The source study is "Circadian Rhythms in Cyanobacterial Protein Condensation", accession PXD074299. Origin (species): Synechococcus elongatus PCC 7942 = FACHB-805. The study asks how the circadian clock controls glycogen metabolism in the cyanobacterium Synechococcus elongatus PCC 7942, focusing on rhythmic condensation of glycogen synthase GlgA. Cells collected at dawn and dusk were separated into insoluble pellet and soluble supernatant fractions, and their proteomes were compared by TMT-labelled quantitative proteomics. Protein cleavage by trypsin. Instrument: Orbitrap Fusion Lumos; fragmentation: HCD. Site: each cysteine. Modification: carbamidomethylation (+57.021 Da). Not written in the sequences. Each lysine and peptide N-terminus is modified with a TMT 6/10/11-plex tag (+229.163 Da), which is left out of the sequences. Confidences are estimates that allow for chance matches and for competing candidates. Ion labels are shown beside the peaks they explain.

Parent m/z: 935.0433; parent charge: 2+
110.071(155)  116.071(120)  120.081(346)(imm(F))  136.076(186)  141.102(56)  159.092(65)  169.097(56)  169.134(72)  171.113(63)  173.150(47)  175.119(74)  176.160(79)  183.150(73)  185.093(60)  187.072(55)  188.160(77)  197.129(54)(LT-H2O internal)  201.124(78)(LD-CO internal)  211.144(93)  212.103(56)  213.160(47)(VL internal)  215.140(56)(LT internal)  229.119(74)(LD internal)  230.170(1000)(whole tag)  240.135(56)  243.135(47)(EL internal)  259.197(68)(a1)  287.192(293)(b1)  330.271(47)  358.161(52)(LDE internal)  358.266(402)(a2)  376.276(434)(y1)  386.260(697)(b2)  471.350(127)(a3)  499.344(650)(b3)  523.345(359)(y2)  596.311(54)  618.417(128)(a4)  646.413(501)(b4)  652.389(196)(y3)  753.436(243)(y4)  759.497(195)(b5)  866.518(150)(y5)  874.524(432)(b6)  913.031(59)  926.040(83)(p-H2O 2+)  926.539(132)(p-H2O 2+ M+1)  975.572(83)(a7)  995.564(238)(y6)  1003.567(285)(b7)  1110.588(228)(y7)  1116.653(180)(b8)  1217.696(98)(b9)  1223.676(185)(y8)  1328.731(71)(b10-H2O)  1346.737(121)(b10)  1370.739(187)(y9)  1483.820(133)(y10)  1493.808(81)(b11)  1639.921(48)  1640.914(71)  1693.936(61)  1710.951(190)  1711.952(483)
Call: GVLFLDELTEFK
Chance of being right: 99%
Mods: only the fixed ones; Cleavages seen: 11 of 11; Taxon: Synechococcus elongatus; Residues whose order the peaks leave open: none